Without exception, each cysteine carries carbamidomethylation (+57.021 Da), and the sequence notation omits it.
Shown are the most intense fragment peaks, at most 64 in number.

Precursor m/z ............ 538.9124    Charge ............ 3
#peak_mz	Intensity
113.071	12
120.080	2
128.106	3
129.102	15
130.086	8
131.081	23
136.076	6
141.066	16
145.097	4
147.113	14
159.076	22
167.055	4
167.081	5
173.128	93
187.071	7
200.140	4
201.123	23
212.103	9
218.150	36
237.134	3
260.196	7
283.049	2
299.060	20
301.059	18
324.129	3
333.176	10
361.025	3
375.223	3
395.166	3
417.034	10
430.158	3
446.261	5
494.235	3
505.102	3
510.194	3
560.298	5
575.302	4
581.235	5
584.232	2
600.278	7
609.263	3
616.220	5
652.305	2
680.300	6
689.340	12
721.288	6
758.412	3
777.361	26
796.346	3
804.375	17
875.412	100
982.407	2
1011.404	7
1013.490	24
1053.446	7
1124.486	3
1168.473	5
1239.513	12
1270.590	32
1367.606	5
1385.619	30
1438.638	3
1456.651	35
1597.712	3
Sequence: GTADAGEHVSDEIDAK
Confidence in the match: 0.99
Also possible: none close
PTMs: none
Molecular formula: C65H103N19O29
Precursor mass error: -1.0 ppm
Share of listed intensity explained: 48%
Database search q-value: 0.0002
Measured neutral mass: 1613.715 Da
Explained peaks: 147.11 -> y1, 218.15 -> y2, 333.18 -> y3, 446.26 -> y4, 575.30 -> y5, 777.36 -> y7, 1013.49 -> y9, 600.28 -> y11++, 1270.59 -> y12, 1385.62 -> y13, 1456.65 -> y14, 159.08 -> b2, 129.10 -> y1-H2O, 130.09 -> y1-NH3, 200.14 -> y2-H2O, 201.12 -> y2-NH3, 1367.61 -> y13-H2O, 1438.64 -> y14-H2O, 141.07 -> b2-H2O, 212.10 -> b3-H2O, 584.23 -> b7-H2O, 721.29 -> b8-H2O, 131.08 -> a2, 187.07 -> internal-AD, 237.13 -> internal-HV, 324.13 -> internal-GEH, 395.17 -> internal-AGEH

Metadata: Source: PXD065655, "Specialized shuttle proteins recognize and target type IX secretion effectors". This sample is of Flavobacterium johnsoniae origin. The study asks which PorP/SprF-like shuttle proteins recognize Type B C-terminal domains (CTDs) of type IX secretion substrates in Flavobacterium johnsoniae. Strains producing sfGFP fused to various CTDs, or periplasmic sfGFP as a control, were cross-linked and anti-GFP pull-downs were analysed by label-free quantitative proteomics, with three biological replicates each injected three times. Experimental condition: strain: CJ1827 (streptomycin-resistant derivative of ATCC 17061); material: cell lysate; medium: Casitone Yeast Extract (CYE); extract: anti-GFP co-immunoprecipitation after DSSO cross-linking. The digest was prepared with trypsin. Instrument | Q Exactive Plus. Processing: isotope clusters collapsed and converted to charge 1; other peaks left as measured.